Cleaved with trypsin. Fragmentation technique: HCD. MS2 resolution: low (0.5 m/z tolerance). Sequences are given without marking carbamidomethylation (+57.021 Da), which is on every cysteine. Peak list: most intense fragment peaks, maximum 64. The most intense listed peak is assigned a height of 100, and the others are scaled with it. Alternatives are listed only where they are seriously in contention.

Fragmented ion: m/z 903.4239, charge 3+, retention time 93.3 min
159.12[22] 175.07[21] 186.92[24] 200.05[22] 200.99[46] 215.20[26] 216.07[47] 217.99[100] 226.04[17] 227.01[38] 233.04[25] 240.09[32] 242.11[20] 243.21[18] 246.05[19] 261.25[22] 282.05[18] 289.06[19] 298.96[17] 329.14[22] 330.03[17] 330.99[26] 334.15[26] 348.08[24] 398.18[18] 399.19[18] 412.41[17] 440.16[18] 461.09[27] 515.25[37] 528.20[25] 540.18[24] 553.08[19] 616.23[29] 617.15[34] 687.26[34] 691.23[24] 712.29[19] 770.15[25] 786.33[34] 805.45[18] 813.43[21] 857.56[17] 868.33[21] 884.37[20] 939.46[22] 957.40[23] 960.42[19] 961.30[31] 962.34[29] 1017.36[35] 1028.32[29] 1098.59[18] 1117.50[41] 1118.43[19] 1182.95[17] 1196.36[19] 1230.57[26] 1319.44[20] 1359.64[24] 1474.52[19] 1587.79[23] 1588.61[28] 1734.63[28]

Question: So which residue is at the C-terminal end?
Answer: Lysine, i.e. K.

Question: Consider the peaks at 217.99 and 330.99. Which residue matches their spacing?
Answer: The distance between the peaks is 113.00, which fits the residue mass of leucine or isoleucine (L/I), 113.08.

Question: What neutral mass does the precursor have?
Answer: It comes to 2707.250 Da, via (m/z − 1.00728) × 3.

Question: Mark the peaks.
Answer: y2 +NK = 261.25 | y3 +S = 348.08 | y4 +L = 461.09 | y6 +TE = 691.23 | y8 +HE = 957.40 | y9 +C = 1117.50 | y10 +I = 1230.57 | y11 +E = 1359.64 | y12 +D = 1474.52 | y13 +L = 1587.79 | y14 +F = 1734.63 | y14(2+) = 868.33 | y16(2+) +SV = 961.30 | y17(2+) +L = 1017.36 | y22(3+) = 884.37 | b2 +GC = 217.99 | b3 +L = 330.99 | y8-H2O = 939.46 | b2-H2O = 200.05 | b7-H2O = 770.15 | y9 isotope = 1118.43 | y13 isotope = 1588.61

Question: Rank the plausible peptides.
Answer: GCLESQLSVFLDEICHETELSNK
Match confidence: 0.99